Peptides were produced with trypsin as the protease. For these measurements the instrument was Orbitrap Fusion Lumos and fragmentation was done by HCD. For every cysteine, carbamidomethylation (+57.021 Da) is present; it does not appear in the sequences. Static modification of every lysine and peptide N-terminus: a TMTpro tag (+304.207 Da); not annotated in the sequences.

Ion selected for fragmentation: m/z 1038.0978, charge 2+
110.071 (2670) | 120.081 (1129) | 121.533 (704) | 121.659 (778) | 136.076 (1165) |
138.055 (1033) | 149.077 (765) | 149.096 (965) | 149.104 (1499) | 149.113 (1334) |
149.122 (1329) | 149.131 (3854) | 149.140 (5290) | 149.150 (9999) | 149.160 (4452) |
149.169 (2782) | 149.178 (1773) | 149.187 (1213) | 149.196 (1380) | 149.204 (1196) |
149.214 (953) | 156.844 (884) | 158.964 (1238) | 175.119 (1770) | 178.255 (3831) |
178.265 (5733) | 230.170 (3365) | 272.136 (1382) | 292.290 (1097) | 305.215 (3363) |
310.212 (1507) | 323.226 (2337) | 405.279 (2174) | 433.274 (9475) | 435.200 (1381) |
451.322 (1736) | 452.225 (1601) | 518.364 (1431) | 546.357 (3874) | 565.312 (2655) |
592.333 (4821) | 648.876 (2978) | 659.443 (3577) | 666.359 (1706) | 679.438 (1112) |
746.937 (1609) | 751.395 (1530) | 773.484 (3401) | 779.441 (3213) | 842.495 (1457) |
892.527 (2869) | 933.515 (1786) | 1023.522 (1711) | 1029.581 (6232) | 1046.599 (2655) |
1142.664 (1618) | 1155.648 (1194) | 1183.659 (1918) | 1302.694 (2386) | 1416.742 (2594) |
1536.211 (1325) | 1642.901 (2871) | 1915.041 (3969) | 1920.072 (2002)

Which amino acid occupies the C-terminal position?
Arginine (R).

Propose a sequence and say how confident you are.
  QLLNCLHIITLYNR, 99%

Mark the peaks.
[(175.12, "y1"), (452.23, "y3"), (565.31, "y4"), (666.36, "y5"), (779.44, "y6"), (892.53, "y7"), (1029.58, "y8"), (1142.66, "y9"), (1302.69, "y10"), (1416.74, "y11"), (1642.90, "y13"), (433.27, "b1"), (546.36, "b2"), (659.44, "b3"), (773.48, "b4"), (933.52, "b5"), (1046.60, "b6"), (1183.66, "b7"), (592.33, "b7++"), (648.88, "b8++"), (272.14, "y2-NH3"), (435.20, "y3-NH3"), (746.94, "b10-H2O++"), (405.28, "a1"), (518.36, "a2"), (110.07, "imm. H"), (136.08, "imm. Y"), (305.22, "tag ion")]

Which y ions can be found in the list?
y1, y3, y4, y5, y6, y7, y8, y9, y10, y11 and y13.

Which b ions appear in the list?
b1, b2, b3, b4, b5, b6, b7 and b8.

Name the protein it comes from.
Glycogen phosphorylase, muscle form (Pygm, Q9WUB3), residues 577 to 590; the same sequence is also encoded elsewhere (other genes: 1).

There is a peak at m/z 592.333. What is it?
What appears at m/z 592.333 is b7++, namely the first 7 residues (QLLNCLH), charge 2+.